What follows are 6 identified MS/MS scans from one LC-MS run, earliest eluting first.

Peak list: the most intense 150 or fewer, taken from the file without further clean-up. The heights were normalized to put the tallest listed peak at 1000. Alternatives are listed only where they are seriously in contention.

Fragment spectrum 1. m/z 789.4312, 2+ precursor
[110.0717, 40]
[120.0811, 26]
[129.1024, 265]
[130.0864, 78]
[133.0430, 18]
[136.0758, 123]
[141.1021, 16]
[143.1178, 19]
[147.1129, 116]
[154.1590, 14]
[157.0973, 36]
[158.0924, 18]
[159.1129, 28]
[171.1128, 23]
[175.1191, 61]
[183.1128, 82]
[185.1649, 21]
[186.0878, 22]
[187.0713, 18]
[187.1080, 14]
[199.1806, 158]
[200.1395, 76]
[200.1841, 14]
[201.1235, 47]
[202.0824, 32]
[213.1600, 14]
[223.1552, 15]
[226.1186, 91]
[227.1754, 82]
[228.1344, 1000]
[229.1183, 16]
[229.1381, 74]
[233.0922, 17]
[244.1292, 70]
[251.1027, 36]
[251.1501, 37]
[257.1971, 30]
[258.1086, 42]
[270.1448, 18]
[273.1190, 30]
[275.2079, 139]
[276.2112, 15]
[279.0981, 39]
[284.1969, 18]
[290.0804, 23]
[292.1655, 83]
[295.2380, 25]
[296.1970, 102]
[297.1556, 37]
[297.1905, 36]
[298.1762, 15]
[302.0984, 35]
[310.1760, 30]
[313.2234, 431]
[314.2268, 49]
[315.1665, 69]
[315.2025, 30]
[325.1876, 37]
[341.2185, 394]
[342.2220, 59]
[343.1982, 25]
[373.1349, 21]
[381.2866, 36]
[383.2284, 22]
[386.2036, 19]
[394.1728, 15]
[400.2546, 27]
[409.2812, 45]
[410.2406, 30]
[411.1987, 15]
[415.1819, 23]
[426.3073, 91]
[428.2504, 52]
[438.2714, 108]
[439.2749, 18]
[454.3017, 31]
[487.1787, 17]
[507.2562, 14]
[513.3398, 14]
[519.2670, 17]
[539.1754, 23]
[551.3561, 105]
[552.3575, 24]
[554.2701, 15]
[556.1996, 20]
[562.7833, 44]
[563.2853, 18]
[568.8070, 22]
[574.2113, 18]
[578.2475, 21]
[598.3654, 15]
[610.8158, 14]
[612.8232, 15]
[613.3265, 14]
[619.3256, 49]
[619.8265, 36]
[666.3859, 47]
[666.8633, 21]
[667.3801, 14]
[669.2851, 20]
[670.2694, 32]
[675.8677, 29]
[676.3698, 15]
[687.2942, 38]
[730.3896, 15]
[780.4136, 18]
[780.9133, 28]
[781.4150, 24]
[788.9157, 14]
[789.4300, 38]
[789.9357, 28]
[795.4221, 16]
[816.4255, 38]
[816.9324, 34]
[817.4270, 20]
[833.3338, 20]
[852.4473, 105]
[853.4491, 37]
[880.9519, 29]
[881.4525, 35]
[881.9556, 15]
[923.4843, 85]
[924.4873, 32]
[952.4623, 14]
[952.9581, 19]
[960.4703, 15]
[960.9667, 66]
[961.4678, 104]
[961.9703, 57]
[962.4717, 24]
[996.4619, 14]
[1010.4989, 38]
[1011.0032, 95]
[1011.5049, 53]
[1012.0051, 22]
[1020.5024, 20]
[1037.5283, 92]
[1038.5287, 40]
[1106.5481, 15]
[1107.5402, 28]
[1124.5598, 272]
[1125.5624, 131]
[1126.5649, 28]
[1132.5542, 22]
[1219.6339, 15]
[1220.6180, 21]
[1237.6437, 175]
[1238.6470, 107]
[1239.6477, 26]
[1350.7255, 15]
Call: GGLILSNAGEDLYKK (very strong, 99%)
Theoretical neutral mass: 1576.8461 Da
Mass error: +1.1 ppm
Organism: Vibrio anguillarum
Marked peaks:
y1-H2O 129.10
y1-NH3 130.09
imm Y 136.08
GL-CO internal 143.12
y1 147.11
NA-CO internal 158.09
GL internal 171.11
LS-H2O internal 183.11
NA internal 186.09
GE internal 187.07
LI-CO internal 199.18
a3 200.14
LI-CO internal isotope 200.18
LS internal 201.12
SN internal 202.08
LI internal 227.18
b3 228.13
DL internal 229.12
b3 isotope 229.14
y2-H2O 257.20
AGE internal 258.11
SNA internal 273.12
y2 275.21
y2 isotope 276.21
GLI internal 284.20
YK internal 292.17
LSN-H2O internal 297.16
GED internal 302.10
a4 313.22
a4 isotope 314.23
LSN internal 315.17
b4 341.22
b4 isotope 342.22
AGED internal 373.13
LSNA internal 386.20
GEDL internal 415.18
a5 426.31
ILSN internal 428.25
y3 438.27
y3 isotope 439.27
b5 454.30
y9++ 519.27
y4 551.36
y4 isotope 552.36
y10-NH3++ 554.27
y10++ 562.78
y10++ isotope 563.29
y11-NH3++ 610.82
y11++ 619.33
y11++ isotope 619.83
y5 666.39
y12-H2O++ 666.86
y12++ 675.87
y12++ isotope 676.37
prec-NH3++ 780.91
prec-NH3++ isotope 781.42
prec++ 789.43
prec++ isotope 789.94
y6 795.42
y7 852.45
y7 isotope 853.45
y8 923.48
y8 isotope 924.49
y9-NH3 1020.50
y9 1037.53
y9 isotope 1038.53
y10-H2O 1106.55
y10-NH3 1107.54
y10 1124.56
y10 isotope 1125.56
y10 2nd isotope 1126.56
y11-H2O 1219.63
y11-NH3 1220.62
y11 1237.64
y11 isotope 1238.65
y11 2nd isotope 1239.65
y12 1350.73

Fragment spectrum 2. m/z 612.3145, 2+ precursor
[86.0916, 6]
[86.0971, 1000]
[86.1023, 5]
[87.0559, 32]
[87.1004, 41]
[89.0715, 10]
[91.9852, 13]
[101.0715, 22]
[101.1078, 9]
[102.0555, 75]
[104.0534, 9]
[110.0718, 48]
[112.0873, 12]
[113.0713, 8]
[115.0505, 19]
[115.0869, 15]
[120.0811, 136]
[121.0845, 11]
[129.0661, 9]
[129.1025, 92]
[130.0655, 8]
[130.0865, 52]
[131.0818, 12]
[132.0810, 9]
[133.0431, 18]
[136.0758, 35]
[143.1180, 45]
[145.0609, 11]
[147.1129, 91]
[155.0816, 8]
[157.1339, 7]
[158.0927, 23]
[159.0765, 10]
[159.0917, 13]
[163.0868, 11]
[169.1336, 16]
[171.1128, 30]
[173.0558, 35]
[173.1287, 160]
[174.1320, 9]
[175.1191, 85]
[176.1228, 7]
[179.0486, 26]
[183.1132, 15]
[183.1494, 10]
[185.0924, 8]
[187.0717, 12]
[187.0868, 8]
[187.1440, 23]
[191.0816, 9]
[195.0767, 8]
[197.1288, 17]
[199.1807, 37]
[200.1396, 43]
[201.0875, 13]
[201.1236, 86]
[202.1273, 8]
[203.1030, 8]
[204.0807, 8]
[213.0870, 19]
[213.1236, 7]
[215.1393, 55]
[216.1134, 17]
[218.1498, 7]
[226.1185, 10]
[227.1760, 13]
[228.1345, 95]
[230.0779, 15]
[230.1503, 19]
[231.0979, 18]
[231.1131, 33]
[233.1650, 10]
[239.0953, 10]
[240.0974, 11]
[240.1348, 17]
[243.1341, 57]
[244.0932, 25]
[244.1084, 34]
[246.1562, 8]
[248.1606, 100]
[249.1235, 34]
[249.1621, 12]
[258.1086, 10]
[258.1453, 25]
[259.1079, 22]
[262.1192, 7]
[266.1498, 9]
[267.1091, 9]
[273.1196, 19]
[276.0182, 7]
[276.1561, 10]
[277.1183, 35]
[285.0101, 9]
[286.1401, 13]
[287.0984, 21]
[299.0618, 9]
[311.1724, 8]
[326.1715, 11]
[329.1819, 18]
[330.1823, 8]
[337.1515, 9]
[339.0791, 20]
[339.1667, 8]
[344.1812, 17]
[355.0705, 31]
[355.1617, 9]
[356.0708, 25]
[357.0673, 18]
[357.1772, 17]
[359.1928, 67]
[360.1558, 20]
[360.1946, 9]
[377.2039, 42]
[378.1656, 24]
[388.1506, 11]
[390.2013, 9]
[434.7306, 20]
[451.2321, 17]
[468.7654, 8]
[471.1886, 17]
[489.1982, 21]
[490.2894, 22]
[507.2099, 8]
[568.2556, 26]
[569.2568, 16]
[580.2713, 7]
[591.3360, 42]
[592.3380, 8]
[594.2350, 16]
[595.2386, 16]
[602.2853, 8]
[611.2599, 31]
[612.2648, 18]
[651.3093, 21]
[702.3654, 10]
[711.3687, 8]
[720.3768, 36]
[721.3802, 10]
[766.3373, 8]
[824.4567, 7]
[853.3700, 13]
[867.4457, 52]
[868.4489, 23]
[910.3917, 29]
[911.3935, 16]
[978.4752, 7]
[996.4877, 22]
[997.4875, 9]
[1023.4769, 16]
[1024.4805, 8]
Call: GGIEFETIETK (very strong, 99%)
Theoretical neutral mass: 1222.6081 Da
Mass error: +5.2 ppm
Organism: Vibrio anguillarum
Marked peaks:
imm L/I 86.10
a2 87.06
imm L/I isotope 87.10
imm K 101.11
imm E 102.06
b2 115.05
imm F 120.08
imm F isotope 121.08
y1-H2O 129.10
y1-NH3 130.09
GI-CO internal 143.12
y1 147.11
GI internal 171.11
TI-CO internal 187.14
TI-H2O internal 197.13
a3 200.14
ET-CO internal 203.10
ET-H2O internal 213.09
TI internal 215.14
b3 228.13
y2-H2O 230.15
ET internal 231.10
IE internal 243.13
y2 248.16
EF-CO internal 249.12
y2 isotope 249.16
EF-H2O internal 259.11
EF internal 277.12
ETI-H2O internal 326.17
a4 329.18
a4 isotope 330.18
b4-H2O 339.17
ETI internal 344.18
b4 357.18
y3-H2O 359.19
FET-H2O internal 360.16
y3-H2O isotope 360.19
y3 377.20
FET internal 378.17
IEF internal 390.20
y4 490.29
EFET internal 507.21
y5 591.34
y5 isotope 592.34
y6-H2O 702.37
y6 720.38
y6 isotope 721.38
y7 867.45
y7 isotope 868.45
y8-H2O 978.48
y8 996.49
y8 isotope 997.49

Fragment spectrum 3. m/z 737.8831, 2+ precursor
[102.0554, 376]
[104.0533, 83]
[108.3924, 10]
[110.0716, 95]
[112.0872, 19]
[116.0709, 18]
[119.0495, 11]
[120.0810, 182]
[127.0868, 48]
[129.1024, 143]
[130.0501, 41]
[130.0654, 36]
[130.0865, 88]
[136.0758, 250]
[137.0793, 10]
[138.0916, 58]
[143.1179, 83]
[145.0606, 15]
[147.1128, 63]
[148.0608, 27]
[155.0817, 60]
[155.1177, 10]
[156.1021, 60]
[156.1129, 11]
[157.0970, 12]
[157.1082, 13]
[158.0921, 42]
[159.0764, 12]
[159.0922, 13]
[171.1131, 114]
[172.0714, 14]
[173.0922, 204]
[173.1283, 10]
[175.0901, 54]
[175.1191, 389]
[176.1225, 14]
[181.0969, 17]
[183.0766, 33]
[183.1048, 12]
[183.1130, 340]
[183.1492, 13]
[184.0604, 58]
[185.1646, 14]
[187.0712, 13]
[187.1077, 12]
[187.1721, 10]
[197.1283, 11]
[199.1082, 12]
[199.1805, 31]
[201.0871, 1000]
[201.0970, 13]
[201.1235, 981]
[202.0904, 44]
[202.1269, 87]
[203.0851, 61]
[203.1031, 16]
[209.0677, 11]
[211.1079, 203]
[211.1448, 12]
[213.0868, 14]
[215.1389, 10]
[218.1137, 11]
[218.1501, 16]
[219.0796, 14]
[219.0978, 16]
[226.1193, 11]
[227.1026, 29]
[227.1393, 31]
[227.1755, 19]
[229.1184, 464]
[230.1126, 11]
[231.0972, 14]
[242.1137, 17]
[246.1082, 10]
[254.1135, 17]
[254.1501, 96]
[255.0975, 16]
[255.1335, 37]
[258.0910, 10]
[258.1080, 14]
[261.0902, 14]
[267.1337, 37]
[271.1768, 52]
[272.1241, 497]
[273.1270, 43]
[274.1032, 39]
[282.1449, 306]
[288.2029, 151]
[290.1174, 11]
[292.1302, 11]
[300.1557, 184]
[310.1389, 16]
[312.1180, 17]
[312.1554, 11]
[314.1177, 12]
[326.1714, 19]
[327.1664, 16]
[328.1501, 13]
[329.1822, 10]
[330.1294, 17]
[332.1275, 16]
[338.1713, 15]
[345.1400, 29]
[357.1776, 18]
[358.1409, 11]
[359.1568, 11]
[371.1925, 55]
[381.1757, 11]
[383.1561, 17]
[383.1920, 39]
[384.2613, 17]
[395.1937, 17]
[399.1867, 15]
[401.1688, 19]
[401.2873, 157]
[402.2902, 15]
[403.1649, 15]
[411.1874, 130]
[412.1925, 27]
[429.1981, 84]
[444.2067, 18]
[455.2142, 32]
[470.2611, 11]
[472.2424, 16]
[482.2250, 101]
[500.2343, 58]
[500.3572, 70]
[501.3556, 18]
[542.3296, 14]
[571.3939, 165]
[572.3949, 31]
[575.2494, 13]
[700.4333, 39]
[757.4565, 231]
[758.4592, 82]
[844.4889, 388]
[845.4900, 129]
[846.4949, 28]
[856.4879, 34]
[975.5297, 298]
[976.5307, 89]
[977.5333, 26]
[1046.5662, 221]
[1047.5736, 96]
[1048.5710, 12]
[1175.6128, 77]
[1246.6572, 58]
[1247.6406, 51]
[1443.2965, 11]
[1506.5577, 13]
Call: EVAEAMSGEAVIIR (very strong, 99%)
Theoretical neutral mass: 1473.7497 Da
Mass error: +1.3 ppm
Organism: Vibrio anguillarum
Marked peaks:
a1 102.06
imm M 104.05
imm R-NH3 112.09
VA-CO internal 143.12
SG internal 145.06
y1-H2O 157.11
y1-NH3 158.09
GE-CO internal 159.08
VA internal 171.11
AE-CO internal 173.09
AM-CO internal 175.09
y1 175.12
y1 isotope 176.12
AE-H2O internal 183.08
GE internal 187.07
II-CO internal 199.18
AE internal 201.09
a2 201.12
AE internal isotope 202.09
a2 isotope 202.13
AM internal 203.09
b2-H2O 211.11
MS internal 219.08
II internal 227.18
b2 229.12
AEA-H2O internal 254.11
GEA internal 258.11
y2-NH3 271.18
AEA internal 272.12
AEA internal isotope 273.13
SGE internal 274.10
b3-H2O 282.14
y2 288.20
AMS internal 290.12
b3 300.16
EAM-H2O internal 314.12
EAM internal 332.13
SGEA internal 345.14
GEAV internal 357.18
VAEA internal 371.19
y3-NH3 384.26
y3 401.29
y3 isotope 402.29
AEAM internal 403.16
b4-H2O 411.19
b4-H2O isotope 412.19
b4 429.20
a5 472.24
b5-H2O 482.23
b5 500.23
y4 500.36
y4 isotope 501.36
y5 571.39
y5 isotope 572.39
y6 700.43
y7 757.46
y7 isotope 758.46
y8 844.49
y8 isotope 845.49
y8 2nd isotope 846.49
y9 975.53
y9 isotope 976.53
y9 2nd isotope 977.53
y10 1046.57
y10 isotope 1047.57
y10 2nd isotope 1048.57
y11 1175.61
y12 1246.66

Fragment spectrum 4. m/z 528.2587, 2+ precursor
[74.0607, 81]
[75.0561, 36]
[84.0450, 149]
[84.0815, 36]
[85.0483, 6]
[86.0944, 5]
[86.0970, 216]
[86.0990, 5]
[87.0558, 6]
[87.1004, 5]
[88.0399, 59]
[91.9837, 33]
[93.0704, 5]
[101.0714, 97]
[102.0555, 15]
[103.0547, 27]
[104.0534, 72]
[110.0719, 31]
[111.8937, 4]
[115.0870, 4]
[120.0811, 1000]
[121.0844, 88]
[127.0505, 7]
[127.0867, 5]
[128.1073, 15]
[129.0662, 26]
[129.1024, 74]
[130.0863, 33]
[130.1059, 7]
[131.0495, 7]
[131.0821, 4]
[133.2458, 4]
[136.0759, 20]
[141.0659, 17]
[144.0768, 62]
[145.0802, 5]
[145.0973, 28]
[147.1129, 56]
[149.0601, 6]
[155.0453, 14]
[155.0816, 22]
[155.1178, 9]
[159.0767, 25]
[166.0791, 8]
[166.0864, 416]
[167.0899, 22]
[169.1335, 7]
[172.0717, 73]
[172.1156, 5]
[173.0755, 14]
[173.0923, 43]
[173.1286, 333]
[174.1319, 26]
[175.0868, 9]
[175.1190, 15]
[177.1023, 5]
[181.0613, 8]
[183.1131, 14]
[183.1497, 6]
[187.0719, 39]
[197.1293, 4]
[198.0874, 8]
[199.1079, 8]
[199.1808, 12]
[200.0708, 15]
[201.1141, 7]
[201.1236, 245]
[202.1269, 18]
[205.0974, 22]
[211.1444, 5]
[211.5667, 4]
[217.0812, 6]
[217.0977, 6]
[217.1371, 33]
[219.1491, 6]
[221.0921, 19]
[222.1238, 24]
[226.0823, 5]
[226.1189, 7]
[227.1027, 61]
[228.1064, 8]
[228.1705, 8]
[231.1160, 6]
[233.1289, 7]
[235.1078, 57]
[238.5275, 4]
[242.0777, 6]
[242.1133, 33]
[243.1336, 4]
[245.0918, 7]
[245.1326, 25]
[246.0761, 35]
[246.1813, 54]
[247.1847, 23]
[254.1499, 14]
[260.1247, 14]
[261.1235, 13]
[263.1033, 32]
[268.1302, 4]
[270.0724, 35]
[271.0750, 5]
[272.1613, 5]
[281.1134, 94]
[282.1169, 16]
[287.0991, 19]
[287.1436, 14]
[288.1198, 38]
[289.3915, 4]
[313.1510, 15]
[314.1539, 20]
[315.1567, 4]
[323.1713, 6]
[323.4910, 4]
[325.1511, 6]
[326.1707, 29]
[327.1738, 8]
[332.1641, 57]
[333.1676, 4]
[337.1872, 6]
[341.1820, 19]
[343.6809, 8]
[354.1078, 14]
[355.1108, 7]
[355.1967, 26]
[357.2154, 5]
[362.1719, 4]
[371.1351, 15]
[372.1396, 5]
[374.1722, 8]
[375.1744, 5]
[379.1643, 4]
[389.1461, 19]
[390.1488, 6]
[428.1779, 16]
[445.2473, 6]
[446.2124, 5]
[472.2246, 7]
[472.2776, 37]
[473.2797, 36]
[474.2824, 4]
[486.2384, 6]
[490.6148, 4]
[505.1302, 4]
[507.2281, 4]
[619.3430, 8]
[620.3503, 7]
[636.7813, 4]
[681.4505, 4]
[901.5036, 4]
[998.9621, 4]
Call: TVMLSATADF (strong, 90%)
Theoretical neutral mass: 1054.5005 Da
Mass error: +2.2 ppm
Marked peaks:
a1 74.06
imm L/I 86.10
imm L/I isotope 87.10
imm D 88.04
imm M 104.05
imm F 120.08
imm F isotope 121.08
SA-CO internal 131.08
SA-H2O internal 141.07
AT-CO internal 145.10
AT-H2O internal 155.08
SA internal 159.08
y1 166.09
y1 isotope 167.09
AT internal 173.09
a2 173.13
a2 isotope 174.13
b2-H2O 183.11
AD internal 187.07
b2 201.12
b2 isotope 202.13
ML-CO internal 217.14
VM internal 231.12
SAT-H2O internal 242.11
ML internal 245.13
LSA-H2O internal 254.15
SAT internal 260.12
y2-H2O 263.10
LSA internal 272.16
y2 281.11
y2 isotope 282.12
TAD internal 288.12
b3-H2O 314.15
b3-H2O isotope 315.16
b3 332.16
b3 isotope 333.17
b4 445.25

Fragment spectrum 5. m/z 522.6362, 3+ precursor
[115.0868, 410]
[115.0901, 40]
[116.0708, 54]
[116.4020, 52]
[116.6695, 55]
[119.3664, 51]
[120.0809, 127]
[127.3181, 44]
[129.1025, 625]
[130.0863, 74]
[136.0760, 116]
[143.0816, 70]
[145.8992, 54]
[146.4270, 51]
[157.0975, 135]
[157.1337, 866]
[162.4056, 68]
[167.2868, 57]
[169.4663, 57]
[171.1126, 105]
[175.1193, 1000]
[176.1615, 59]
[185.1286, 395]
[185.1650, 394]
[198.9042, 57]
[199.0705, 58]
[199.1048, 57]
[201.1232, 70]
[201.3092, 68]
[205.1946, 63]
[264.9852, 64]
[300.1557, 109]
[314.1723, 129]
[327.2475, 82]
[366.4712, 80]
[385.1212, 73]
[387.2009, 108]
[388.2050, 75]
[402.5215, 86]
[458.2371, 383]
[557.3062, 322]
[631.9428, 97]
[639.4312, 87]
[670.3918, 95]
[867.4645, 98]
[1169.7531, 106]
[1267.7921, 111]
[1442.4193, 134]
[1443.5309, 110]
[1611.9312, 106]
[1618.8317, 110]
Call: ALADLAEIVIVAPDR (strong, 90%)
Theoretical neutral mass: 1564.8825 Da
Mass error: +2.8 ppm
Organism: Vibrio anguillarum
Marked peaks:
a2 157.13
VA internal 171.11
y1 175.12
b2 185.13
LAD internal 300.16
LAE internal 314.17
y3 387.20
y4 458.24
y5 557.31
y6 670.39

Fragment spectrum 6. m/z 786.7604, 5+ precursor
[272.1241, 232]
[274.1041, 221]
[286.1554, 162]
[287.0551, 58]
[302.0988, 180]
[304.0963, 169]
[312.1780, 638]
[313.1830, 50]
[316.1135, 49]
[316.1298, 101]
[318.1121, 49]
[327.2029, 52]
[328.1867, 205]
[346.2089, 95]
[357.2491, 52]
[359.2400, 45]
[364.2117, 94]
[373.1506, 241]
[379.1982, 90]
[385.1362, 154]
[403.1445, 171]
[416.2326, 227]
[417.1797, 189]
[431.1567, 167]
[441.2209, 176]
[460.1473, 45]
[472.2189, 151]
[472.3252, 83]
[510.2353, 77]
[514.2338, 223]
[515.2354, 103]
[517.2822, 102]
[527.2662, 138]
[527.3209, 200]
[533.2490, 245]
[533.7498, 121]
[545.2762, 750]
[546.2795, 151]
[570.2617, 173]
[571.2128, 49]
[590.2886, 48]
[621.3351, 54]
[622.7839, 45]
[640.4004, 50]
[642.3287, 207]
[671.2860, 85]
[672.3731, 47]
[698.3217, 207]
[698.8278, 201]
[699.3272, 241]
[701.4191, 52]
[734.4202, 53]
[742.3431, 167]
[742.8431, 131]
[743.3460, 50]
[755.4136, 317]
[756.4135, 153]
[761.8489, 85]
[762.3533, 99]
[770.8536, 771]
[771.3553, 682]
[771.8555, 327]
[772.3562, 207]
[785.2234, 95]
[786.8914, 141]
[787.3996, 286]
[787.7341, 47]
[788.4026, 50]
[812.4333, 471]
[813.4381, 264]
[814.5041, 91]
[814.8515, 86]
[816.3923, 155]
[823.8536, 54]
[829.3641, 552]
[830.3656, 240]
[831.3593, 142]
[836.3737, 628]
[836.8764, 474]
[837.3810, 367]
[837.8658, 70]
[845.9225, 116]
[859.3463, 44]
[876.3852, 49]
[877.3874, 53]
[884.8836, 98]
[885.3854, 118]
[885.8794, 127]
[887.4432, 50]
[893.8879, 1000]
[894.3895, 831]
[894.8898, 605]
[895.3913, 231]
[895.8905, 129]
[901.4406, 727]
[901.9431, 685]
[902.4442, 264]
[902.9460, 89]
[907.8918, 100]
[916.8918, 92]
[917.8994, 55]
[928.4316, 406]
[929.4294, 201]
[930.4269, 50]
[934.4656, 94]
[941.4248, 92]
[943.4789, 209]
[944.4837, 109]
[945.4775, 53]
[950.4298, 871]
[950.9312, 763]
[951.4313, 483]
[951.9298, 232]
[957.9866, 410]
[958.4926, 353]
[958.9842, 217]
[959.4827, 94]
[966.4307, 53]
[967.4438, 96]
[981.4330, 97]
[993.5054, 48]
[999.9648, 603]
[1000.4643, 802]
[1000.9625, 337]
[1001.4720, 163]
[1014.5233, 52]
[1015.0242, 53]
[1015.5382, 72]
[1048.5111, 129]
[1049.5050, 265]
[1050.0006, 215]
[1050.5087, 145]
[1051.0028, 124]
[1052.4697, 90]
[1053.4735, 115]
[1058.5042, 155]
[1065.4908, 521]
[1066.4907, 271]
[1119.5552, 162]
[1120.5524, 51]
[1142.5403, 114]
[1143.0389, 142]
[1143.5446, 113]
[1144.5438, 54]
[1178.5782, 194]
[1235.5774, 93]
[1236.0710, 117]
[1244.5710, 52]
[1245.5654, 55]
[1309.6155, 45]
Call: KVGMEPLGMDGESEGEWVVLDMGSSMLHVMQEEHR (very strong, 99%)
Theoretical neutral mass: 3928.7562 Da
Mass error: +2.4 ppm
Organism: Vibrio anguillarum
Marked peaks:
GES internal 274.10
WV internal 286.16
DGE internal 302.10
GMD internal 304.10
y2 312.18
y2 isotope 313.18
EGE internal 316.11
EW internal 316.13
GME internal 318.11
VLD internal 328.19
GEW internal 373.15
GESE internal 403.14
b4 416.23
VGME internal 417.18
y3 441.22
GEWV internal 472.22
y13+++ 514.23
a5 517.28
b5-H2O 527.27
y8++ 533.25
y8++ isotope 533.75
b5 545.28
b5 isotope 546.28
y4 570.26
b12++ 622.78
b6 642.33
y5 698.32
y12++ 742.34
y12++ isotope 742.84
y12++ 2nd isotope 743.35
b7 755.41
b7 isotope 756.41
y13-H2O++ 761.85
y13-H2O++ isotope 762.35
y13++ 770.85
y13++ isotope 771.36
y13++ 2nd isotope 771.86
y13++ 3rd isotope 772.36
b8 812.43
b8 isotope 813.44
b16-H2O++ 814.85
b16++ 823.85
y6 829.36
y6 isotope 830.37
y14++ 836.37
y14++ isotope 836.88
y14++ 2nd isotope 837.38
y15-H2O++ 884.88
y15-H2O++ isotope 885.39
y15-H2O++ 2nd isotope 885.88
y15++ 893.89
y15++ isotope 894.39
y15++ 2nd isotope 894.89
y15++ 3rd isotope 895.39
b17-H2O++ 907.89
b17++ 916.89
y7 928.43
y7 isotope 929.43
y7 2nd isotope 930.43
y16-H2O++ 941.42
b9 943.48
b9 isotope 944.48
y16++ 950.43
y16++ isotope 950.93
y16++ 2nd isotope 951.43
y16++ 3rd isotope 951.93
b18++ 966.43
y17++ 999.96
y17++ isotope 1000.46
y17++ 2nd isotope 1000.96
y17++ 3rd isotope 1001.47
y18++ 1049.51
y18++ isotope 1050.00
y18++ 2nd isotope 1050.51
y18++ 3rd isotope 1051.00
b10 1058.50
y8 1065.49
y8 isotope 1066.49
y19++ 1142.54
y19++ isotope 1143.04
y19++ 2nd isotope 1143.54
y9 1178.58
y21++ 1235.58
y21++ isotope 1236.07
b12 1244.57
b12 isotope 1245.57
y10 1309.62

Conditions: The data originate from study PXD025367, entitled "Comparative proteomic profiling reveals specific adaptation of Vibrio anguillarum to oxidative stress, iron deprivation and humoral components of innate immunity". organism=Vibrio anguillarum. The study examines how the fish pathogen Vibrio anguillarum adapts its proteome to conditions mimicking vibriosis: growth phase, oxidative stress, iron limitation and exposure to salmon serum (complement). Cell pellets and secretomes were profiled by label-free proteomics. Digested with trypsin. Run on Q Exactive, fragmented with HCD.